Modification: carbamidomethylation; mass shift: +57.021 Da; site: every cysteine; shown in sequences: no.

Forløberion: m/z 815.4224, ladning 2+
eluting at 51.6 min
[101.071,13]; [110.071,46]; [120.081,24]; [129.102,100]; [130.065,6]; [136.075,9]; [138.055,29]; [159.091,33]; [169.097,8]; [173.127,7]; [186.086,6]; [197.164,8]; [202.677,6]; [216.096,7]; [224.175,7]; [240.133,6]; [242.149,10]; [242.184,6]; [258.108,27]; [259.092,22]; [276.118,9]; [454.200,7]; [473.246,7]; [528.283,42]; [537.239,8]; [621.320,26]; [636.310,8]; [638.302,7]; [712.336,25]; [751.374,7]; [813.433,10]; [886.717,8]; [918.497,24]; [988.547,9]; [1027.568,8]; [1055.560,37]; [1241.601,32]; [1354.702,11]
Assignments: 276.118 = y2, 712.336 = y5, 1241.601 = y10, 751.374 = y12++, 242.184 = b2, 918.497 = b8, 1055.560 = b9, 528.283 = b9++, 621.320 = b10++, 1354.702 = b11, 258.108 = y2-H2O, 259.092 = y2-NH3, 224.175 = b2-H2O, 1027.568 = a9, 216.096 = int. SQ, 242.149 = int. LQ, 101.071 = immonium Q, 110.071 = immonium H, 120.081 = immonium F, 159.091 = immonium W
Matches:
1) KLFSQNTVHWLQE - 99%
PTMs: none; Formula: C75H112N20O21; Monoisotopic mass: 1628.8311 Da; Error: -0.5 ppm; Bonds covered: 7 of 12; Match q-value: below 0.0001; Observed mass: 1628.830 Da; Order not shown by the fragments: S4-V8, Q12-E13

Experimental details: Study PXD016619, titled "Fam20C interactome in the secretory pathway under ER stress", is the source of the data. The sample is from Homo sapiens. Sample conditions: strain: HepG2; material: cells; genotype: FLAG-tagged Fam20C overexpression; extract: anti-FLAG immunoprecipitation, in-gel digest. Digestion enzyme: trypsin. Spectra from Q Exactive, fragmentation method HCD.